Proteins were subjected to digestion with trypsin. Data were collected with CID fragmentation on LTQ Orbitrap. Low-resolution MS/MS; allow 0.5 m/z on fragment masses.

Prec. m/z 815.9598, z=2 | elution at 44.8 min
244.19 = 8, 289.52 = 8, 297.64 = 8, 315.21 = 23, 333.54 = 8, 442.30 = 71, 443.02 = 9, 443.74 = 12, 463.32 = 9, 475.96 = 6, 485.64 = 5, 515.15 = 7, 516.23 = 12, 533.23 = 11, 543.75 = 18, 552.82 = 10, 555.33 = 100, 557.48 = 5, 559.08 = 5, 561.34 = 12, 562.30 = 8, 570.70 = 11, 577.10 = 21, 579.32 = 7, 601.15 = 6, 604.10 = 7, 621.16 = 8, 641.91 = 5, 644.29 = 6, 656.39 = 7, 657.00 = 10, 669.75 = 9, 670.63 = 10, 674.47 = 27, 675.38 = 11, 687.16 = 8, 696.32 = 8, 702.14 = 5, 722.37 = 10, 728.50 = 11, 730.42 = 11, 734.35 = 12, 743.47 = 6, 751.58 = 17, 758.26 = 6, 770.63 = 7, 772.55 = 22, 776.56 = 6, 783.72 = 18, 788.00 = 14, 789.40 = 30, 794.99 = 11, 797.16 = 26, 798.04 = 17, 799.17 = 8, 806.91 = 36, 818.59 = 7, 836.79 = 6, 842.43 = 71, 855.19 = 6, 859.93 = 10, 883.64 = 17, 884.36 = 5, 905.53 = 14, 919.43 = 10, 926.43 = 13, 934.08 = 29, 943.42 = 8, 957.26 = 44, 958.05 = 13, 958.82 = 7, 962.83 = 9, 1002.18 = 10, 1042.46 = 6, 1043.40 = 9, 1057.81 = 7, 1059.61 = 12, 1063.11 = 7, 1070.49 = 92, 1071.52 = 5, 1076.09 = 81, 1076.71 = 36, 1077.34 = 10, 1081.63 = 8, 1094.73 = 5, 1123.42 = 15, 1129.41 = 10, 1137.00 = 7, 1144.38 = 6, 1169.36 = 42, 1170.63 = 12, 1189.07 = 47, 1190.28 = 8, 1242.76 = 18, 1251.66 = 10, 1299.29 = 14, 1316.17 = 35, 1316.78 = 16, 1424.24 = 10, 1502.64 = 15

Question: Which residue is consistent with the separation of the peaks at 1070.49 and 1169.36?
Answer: It works out to 98.87, which fits valine (V) (residue mass 99.07).

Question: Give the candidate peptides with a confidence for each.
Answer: KWFVIDATDIPLGR (confident, 99%)

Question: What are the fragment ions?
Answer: 442.30 y4, 555.33 y5 +I, 842.43 y8 +ATD, 957.26 y9 +D, 1070.49 y10 +I, 1169.36 y11 +V, 1316.78 y12 +F, 1502.64 y13 +W, 315.21 b2 +KW, 561.34 b4 +FV, 674.47 b5 +I, 789.40 b6 +D, 1076.71 b9 +ATD, 656.39 b5-H2O, 772.55 b6-NH3, 943.42 b8-H2O, 1059.61 b9-NH3, 533.23 a4, 806.91 parent-H2O^2+, 675.38 b5 iso1, 1071.52 y10 iso1

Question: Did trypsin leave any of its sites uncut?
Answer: Cleavage did not occur after K1; the total is 1.

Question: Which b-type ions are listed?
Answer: b2, b4, b5, b6 and b9.